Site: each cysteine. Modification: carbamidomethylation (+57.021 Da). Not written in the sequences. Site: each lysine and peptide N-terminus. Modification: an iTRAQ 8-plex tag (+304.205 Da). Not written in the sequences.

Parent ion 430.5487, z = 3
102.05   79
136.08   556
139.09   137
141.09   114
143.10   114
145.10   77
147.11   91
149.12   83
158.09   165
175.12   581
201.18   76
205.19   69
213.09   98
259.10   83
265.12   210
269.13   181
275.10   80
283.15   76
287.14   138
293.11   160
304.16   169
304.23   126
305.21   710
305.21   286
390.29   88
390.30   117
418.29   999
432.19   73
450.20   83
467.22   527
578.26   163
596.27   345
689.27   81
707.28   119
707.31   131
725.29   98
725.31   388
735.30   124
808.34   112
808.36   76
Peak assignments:
175.12,y1 +R
304.16,y2 +E
467.22,y3 +Y
596.27,y4 +E
725.31,y5 +E
418.29,b1 +L
158.09,y1-17
287.14,y2-17
450.20,y3-17
578.26,y4-18
707.31,y5-18
390.30,a1
265.12,internal-EY-28
275.10,internal-EY-18
293.11,internal-EY
102.05,immonium E
136.08,immonium Y
Shortlist: {"LM[+15.9949]EEYER": "99%"}
Modified residues: oxidation on M2; Elemental formula: C48[13C]7H88N13[15N]O19S; Precursor mass error: -2.6 ppm; Bond coverage: 6 of 6; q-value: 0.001; Protein: Actinin alpha 2 (ACTN2, A0ABI7XGL5); Measured neutral mass: 1288.624 Da; Stretches of unproven order: none

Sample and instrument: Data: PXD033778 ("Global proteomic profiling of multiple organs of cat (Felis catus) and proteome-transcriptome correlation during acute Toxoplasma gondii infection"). Sample: Felis catus. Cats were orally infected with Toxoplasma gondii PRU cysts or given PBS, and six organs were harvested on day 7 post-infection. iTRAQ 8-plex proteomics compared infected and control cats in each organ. Tissue lysed in urea/thiourea, trypsin digestion, 8-plex iTRAQ labelling, SCX into 20 fractions, nanoLC on C18, TripleTOF 5600 data-dependent acquisition. Enzymatic digestion was performed using trypsin. Measured on TripleTOF 5600.